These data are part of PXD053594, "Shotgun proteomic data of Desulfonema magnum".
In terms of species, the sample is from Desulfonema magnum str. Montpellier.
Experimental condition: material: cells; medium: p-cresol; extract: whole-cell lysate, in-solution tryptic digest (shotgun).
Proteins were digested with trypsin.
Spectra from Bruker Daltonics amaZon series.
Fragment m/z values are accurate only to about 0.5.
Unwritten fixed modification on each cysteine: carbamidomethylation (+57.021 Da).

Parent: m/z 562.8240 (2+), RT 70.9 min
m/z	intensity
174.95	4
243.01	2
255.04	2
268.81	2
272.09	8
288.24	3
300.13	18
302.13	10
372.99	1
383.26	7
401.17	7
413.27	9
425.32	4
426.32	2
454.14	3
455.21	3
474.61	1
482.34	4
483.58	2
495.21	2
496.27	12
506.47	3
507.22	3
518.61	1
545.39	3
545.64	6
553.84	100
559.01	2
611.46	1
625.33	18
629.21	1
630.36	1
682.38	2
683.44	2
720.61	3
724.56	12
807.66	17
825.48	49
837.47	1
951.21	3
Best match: IWTVEAHLR
P(correct): 0.99
Mods: none | Formula: C52H81N15O13 | Monoisotopic mass: 1123.6138 Da | Error: +17.4 ppm | Taxon: Desulfonema magnum | Neutral mass: 1123.633 Da
Marked peaks:
| m/z | ion |
|---|---|
| 272.09 | a2 |
| 288.24 | y2 |
| 300.13 | b2 |
| 383.26 | b3-H2O |
| 401.17 | b3 |
| 413.27 | y7++ |
| 425.32 | y3 |
| 426.32 | y3 isotope |
| 482.34 | b4-H2O |
| 496.27 | y4 |
| 506.47 | y8++ |
| 553.84 | precursor-H2O++ |
| 625.33 | y5 |
| 682.38 | b6-H2O |
| 724.56 | y6 |
| 825.48 | y7 |